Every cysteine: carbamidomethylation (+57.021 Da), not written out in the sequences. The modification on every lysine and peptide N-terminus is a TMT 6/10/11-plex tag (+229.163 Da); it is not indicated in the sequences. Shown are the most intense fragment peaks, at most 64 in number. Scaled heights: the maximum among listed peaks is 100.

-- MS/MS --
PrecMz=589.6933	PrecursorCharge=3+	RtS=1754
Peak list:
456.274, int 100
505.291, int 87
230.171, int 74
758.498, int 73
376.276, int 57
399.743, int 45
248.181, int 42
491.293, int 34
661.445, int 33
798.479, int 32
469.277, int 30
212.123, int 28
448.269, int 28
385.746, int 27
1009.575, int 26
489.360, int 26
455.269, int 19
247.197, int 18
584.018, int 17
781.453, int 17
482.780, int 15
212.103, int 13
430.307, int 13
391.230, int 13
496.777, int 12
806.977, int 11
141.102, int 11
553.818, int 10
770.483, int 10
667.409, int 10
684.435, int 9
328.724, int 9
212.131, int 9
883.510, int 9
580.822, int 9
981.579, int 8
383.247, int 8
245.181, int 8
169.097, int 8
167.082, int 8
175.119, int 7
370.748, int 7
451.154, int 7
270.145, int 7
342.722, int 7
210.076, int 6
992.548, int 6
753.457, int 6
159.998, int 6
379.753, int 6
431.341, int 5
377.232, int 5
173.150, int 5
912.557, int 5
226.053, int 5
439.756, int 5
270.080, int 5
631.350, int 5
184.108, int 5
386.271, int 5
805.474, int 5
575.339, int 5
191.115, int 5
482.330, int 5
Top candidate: RIGQNPNPATIK
Match confidence: near certain, 99%
Calculated mass: 1766.0568 Da
Explained intensity: 60%
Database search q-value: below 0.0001
Measured neutral mass: 1766.058 Da
Annotated peaks:
141.102	int. PA-CO
169.097	int. PA
184.108	int. NP-CO
212.103	int. NP
230.171	tag ion
245.181	y2²⁺
270.145	int. PAT
342.722	b4²⁺
370.748	y5-H2O²⁺
376.276	y1
379.753	y5²⁺
386.271	b1
391.230	b5-NH3²⁺
399.743	b5²⁺
439.756	b6-NH3²⁺
448.269	b6²⁺
482.330	b2-NH3
489.360	y2
496.777	b7-NH3²⁺
505.291	b7²⁺
553.818	b8²⁺
580.822	b9-NH3²⁺
584.018	precursor-NH3³⁺
631.350	b10-NH3²⁺
661.445	y4
667.409	b4-NH3
684.435	b4
758.498	y5
770.483	a5
781.453	b5-NH3
798.479	b5
981.579	a7
992.548	b7-NH3
1009.575	b7

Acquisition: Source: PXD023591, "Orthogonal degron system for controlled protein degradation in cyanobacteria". Sampled organism(s): Synechococcus elongatus PCC 7942 = FACHB-805. Experimental condition: strain: PCC 7942; method: TMT labelling, nanoLC-MS/MS Q Exactive HF-X, HCD DDA; mixed conditions: uninduced, 2 h induced, 4 h induced degron system (3 replicates each). The peptides come from proteins digested with trypsin.